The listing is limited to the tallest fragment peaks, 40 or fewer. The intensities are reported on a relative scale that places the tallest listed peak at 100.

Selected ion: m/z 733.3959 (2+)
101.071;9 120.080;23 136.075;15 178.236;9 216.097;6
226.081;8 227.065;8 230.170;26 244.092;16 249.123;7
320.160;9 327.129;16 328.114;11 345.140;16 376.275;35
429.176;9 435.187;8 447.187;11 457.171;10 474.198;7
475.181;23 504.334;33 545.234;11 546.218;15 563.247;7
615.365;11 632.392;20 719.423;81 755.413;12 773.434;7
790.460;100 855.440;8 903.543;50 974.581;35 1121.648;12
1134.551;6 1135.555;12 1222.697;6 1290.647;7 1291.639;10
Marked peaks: {"101.071": "a1+", "120.080": "imm. F", "216.097": "a2+", "226.081": "b2-H2O+", "227.065": "b2-NH3+", "230.170": "whole tag", "244.092": "b2+", "249.123": "TF internal", "320.160": "TFA internal", "327.129": "b3-H2O+", "328.114": "b3-NH3+", "345.140": "b3+", "376.275": "y1+", "435.187": "DTFA internal", "474.198": "b4-H2O+", "475.181": "b4-NH3+", "504.334": "y2+", "545.234": "b5-H2O+", "546.218": "b5-NH3+", "563.247": "b5+", "615.365": "y3-NH3+", "632.392": "y3+", "719.423": "y4+", "773.434": "y5-NH3+", "790.460": "y5+", "903.543": "y6+", "974.581": "y7+", "1121.648": "y8+", "1222.697": "y9+"}
Assignment: QDTFALASQQK[TMT6plex] [99%]
PTMs: a TMT 6/10/11-plex tag on K11; Monoisotopic mass: 1464.7775 Da; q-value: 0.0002; Neutral mass: 1464.777 Da

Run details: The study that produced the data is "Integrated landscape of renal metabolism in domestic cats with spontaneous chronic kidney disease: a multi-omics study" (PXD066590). Species: Felis catus. Recorded for this sample: material: kidney cortex. Peptides were generated by digestion with trypsin. What were the spectra measured on? Orbitrap Fusion Lumos.